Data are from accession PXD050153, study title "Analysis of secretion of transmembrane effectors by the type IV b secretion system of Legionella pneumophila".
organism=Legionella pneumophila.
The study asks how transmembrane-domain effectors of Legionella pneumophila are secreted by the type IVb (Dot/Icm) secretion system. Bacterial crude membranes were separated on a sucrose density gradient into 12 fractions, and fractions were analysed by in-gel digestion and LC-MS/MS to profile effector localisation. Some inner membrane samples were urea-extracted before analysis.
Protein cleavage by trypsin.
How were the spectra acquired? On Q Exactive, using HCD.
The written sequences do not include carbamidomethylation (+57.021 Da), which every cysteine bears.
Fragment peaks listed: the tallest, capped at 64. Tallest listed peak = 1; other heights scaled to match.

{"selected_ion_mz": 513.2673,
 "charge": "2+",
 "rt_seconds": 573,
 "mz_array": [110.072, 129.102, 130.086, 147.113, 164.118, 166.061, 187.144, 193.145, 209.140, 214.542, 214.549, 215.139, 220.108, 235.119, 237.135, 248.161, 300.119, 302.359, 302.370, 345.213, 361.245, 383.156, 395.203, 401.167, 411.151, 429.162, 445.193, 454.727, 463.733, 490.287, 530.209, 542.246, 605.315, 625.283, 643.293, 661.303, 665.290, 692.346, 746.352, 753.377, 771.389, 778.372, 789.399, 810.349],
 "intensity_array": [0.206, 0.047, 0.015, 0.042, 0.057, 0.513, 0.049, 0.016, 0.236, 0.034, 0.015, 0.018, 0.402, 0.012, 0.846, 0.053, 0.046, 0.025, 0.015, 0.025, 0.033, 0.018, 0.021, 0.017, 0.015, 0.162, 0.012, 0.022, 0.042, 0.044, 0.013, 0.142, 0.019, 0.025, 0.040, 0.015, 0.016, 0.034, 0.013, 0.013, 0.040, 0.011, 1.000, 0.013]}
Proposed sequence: VHPSDEITK
Estimated confidence: 99%
Explained intensity: 72%
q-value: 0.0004
Order taken from the database: none
Marked peaks: 789.399 -> y7; 237.135 -> b2; 209.140 -> a2; 110.072 -> immonium H; 429.162 -> int. PSDE; 542.246 -> int. PSDEI; 248.161 -> y2; 187.144 -> int. IT-CO; 129.102 -> y1-H2O; 300.119 -> int. PSD; 490.287 -> y4; 463.733 -> y8++; 147.113 -> y1; 771.389 -> y7-H2O; 643.293 -> int. PSDEIT; 692.346 -> y6; 361.245 -> y3; 454.727 -> y8-H2O++; 395.203 -> y7++; 605.315 -> y5; 215.139 -> int. IT; 665.290 -> b6; 130.086 -> y1-NH3; 445.193 -> int. SDEI; 235.119 -> int. HP; 778.372 -> b7